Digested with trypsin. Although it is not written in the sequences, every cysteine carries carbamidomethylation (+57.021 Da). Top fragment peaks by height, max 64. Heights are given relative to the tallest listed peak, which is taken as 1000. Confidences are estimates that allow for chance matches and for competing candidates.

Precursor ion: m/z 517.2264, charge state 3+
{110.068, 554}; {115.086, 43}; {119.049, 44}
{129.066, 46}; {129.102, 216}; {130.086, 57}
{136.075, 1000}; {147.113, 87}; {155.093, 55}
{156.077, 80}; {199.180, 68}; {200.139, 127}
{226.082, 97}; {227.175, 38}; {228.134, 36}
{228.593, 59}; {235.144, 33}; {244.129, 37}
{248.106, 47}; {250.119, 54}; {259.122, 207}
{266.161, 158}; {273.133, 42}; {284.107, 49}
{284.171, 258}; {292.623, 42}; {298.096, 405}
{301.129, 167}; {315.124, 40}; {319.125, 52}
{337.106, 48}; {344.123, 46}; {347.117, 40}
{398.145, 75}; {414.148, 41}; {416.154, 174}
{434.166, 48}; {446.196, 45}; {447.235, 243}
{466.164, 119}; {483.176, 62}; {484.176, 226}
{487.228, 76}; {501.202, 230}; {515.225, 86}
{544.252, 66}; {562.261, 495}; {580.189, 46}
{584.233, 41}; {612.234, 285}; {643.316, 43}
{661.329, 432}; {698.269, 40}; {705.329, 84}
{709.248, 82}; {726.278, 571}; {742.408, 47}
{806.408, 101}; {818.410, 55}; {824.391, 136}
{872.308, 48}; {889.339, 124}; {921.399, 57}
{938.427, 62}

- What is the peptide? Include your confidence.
  HCWQNYVDYHK, 99%

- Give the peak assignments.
  * 147.113 = y1
* 284.171 = y2
* 447.235 = y3
* 562.261 = y4
* 661.329 = y5
* 824.391 = y6
* 938.427 = y7
* 298.096 = b2
* 484.176 = b3
* 612.234 = b4
* 726.278 = b5
* 889.339 = b6
* 129.102 = y1-H2O
* 130.086 = y1-NH3
* 266.161 = y2-H2O
* 544.252 = y4-H2O
* 643.316 = y5-H2O
* 466.164 = b3-H2O
* 709.248 = b5-NH3
* 872.308 = b6-NH3
* 273.133 = internal-YH-CO
* 301.129 = internal-YH
* 347.117 = internal-CW
* 416.154 = internal-DYH
* 515.225 = internal-VDYH
* 136.075 = Y immonium

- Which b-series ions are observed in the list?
  b2, b3, b4, b5 and b6.

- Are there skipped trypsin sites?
  No.

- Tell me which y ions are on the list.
  y1, y2, y3, y4, y5, y6 and y7.

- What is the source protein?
  Cytochrome c oxidase subunit 12, mitochondrial (SMACR_06731, A0A8S8ZR69), residues 50 to 60.